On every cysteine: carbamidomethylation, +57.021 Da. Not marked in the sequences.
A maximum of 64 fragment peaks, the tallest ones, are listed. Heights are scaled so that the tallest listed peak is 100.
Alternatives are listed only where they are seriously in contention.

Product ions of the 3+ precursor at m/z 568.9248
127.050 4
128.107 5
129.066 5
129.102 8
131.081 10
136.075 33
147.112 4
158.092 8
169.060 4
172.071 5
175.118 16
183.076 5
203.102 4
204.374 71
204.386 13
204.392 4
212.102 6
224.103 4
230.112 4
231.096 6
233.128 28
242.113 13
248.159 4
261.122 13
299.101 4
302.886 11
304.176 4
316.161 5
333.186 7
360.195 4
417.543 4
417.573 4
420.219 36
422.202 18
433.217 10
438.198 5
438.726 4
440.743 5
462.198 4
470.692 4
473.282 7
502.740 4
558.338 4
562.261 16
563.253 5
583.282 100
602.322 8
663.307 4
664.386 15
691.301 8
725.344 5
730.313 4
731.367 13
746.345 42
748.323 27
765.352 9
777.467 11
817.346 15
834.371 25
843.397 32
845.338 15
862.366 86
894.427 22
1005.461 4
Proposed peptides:
  RFEEEGNPYYSSAR (99%)
Monoisotopic mass: 1703.7540 Da
Bonds covered: 12 of 13
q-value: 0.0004
Source protein: Methylcrotonoyl-CoA carboxylase beta chain, mitochondrial (Mccc2, Q3ULD5)
Protein positions: 512-525
Organism: Mus musculus
Residues the ladder does not order: R1-F2
Peak annotations: 136.075 immonium Y, 158.092 y1-NH3, 172.071 internal GN, 175.118 y1, 212.102 internal NP, 233.128 internal PY-CO, 261.122 internal PY, 304.176 b2, 316.161 y3-NH3, 333.186 y3, 420.219 y4, 422.202 y7²⁺, 433.217 b3, 562.261 b4, 563.253 precursor-NH3³⁺, 583.282 y5, 663.307 a5, 691.301 b5, 730.313 b12²⁺, 746.345 y6, 748.323 b6, 834.371 a7, 843.397 y7, 845.338 b7-NH3, 862.366 b7

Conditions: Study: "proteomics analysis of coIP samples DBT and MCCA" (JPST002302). The material is from Mus musculus. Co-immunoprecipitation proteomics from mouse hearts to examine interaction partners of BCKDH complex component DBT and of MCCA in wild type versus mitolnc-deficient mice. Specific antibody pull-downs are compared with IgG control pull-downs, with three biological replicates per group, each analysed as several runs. Recorded for this sample: genotype: wild type; treatment: anti-MCCA antibody pull-down. Protein cleavage by trypsin. The spectra come from Q Exactive, and fragmentation was by HCD.